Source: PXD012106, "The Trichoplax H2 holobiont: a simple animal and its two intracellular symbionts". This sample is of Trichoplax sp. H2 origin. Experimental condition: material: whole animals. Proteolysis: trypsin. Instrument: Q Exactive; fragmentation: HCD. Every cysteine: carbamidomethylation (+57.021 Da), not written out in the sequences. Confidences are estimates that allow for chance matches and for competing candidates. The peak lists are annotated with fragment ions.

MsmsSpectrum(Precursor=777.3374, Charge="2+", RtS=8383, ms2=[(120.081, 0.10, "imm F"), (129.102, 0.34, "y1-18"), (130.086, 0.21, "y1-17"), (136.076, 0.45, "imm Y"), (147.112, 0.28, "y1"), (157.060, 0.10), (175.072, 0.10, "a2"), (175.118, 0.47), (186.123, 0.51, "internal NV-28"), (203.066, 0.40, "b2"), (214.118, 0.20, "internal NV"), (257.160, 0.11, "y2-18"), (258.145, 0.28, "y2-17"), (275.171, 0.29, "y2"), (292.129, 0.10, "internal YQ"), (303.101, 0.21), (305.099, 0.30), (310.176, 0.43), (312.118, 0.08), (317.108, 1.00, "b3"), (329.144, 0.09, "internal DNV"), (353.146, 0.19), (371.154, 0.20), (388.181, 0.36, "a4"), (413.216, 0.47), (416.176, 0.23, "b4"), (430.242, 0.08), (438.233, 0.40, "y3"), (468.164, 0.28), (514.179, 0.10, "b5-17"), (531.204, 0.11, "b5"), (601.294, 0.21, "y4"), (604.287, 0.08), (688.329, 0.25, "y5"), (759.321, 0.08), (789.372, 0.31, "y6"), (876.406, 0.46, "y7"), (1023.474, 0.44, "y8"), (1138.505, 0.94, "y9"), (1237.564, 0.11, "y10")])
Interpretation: SDNVDFSTSYYQK
Conf.: 99%
Modified residues: none
Elemental formula: C68H96N16O26
Theoretical neutral mass: 1552.6682 Da
Intensity explained: 74%
Cleavages seen: 11 of 12
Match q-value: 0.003
Protein: Voltage-dependent anion-selective channel protein 2 (TRIADDRAFT_38158, B3S657)
Location: 183-195
Cleavage: one end was not made by the enzyme
Order not fixed by the main ion series: S1-D2